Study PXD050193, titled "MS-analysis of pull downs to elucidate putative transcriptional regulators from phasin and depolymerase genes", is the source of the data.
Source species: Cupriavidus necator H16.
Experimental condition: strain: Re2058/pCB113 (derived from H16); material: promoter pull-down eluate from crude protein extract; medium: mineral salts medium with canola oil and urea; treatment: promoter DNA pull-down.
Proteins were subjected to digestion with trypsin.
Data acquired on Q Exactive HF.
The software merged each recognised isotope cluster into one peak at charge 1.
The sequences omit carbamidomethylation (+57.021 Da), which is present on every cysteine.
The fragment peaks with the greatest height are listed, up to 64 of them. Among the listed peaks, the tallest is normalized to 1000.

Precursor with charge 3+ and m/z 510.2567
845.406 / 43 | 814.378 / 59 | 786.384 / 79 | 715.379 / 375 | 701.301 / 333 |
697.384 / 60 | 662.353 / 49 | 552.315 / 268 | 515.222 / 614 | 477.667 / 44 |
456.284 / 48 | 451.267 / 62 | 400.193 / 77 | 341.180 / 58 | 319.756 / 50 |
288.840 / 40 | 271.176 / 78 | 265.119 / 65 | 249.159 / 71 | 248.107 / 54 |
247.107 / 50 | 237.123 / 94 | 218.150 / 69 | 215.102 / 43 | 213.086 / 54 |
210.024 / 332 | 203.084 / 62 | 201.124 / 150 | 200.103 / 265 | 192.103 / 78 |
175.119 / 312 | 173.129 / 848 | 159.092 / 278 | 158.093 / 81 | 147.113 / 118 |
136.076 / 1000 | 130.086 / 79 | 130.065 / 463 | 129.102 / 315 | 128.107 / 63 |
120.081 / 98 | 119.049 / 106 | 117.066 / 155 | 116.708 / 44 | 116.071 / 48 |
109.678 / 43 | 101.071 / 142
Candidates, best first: {"ARGDDWLYTYLR": "very high"}
Modified residues: none
Mass error: +0.8 ppm
Backbone bonds with an ion: 7 of 11
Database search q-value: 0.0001
Species: Cupriavidus necator
Marked peaks:
845.406 / 43 = ? | 814.378 / 59 = b7 | 786.384 / 79 = ? | 715.379 / 375 = y5 | 701.301 / 333 = b6 |
697.384 / 60 = ? | 662.353 / 49 = ? | 552.315 / 268 = y4 | 515.222 / 614 = b5 | 477.667 / 44 = ? |
456.284 / 48 = ? | 451.267 / 62 = y3 | 400.193 / 77 = b4 | 341.180 / 58 = ? | 319.756 / 50 = ? |
288.840 / 40 = ? | 271.176 / 78 = y2-NH3 | 265.119 / 65 = internal YT | 249.159 / 71 = ? | 248.107 / 54 = ? |
247.107 / 50 = internal YT-H2O | 237.123 / 94 = internal YT-CO | 218.150 / 69 = ? | 215.102 / 43 = ? | 213.086 / 54 = ? |
210.024 / 332 = ? | 203.084 / 62 = ? | 201.124 / 150 = ? | 200.103 / 265 = ? | 192.103 / 78 = ? |
175.119 / 312 = y1 | 173.129 / 848 = ? | 159.092 / 278 = W immonium | 158.093 / 81 = y1-NH3 | 147.113 / 118 = ? |
136.076 / 1000 = Y immonium | 130.086 / 79 = ? | 130.065 / 463 = ? | 129.102 / 315 = ? | 128.107 / 63 = ? |
120.081 / 98 = ? | 119.049 / 106 = ? | 117.066 / 155 = ? | 116.708 / 44 = ? | 116.071 / 48 = ? |
109.678 / 43 = ? | 101.071 / 142 = ?